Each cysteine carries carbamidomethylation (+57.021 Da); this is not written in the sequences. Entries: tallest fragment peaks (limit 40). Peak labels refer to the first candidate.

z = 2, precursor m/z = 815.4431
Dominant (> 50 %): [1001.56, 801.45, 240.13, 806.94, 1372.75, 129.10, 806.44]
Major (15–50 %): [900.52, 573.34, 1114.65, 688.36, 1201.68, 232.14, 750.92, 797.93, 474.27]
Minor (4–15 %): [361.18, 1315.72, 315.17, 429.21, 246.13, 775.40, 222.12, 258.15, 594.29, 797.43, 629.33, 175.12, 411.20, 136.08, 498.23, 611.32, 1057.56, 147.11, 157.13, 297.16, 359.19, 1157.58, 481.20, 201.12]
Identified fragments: {"y1 +R": 175.12, "y2 +G": 232.14, "y3 +E": 361.18, "y4 +L": 474.27, "y5 +V": 573.34, "y6 +D": 688.36, "y7 +L": 801.45, "y8 +V": 900.52, "y9 +T": 1001.56, "y10 +L": 1114.65, "y11 +S": 1201.68, "y12 +N": 1315.72, "y13 +G": 1372.75, "y14 2+ +K": 750.92, "b2 +EK": 258.15, "b3 +G": 315.17, "b4 +N": 429.21, "b6 +SL": 629.33, "b10": 1057.56, "b2-H2O": 240.13, "b3-H2O": 297.16, "b4-H2O": 411.20, "b5-H2O": 498.23, "b6-H2O": 611.32, "precursor-H2O 2+": 806.44, "precursor-NH3 2+": 806.94, "int SL": 201.12}
Top hit: EKGNSLTVLDVLEGR, 99%
Modified residues: none | Molecular formula: C69H120N20O25 | Monoisotopic mass: 1628.8733 Da | Precursor error: -1.0 ppm | Intensity explained: 82%

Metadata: This one is from Homo sapiens. Sample details: material: kidney tissue; method: LC-MS/MS, Q Exactive HF. Digest: trypsin. MS/MS fragmentation: HCD.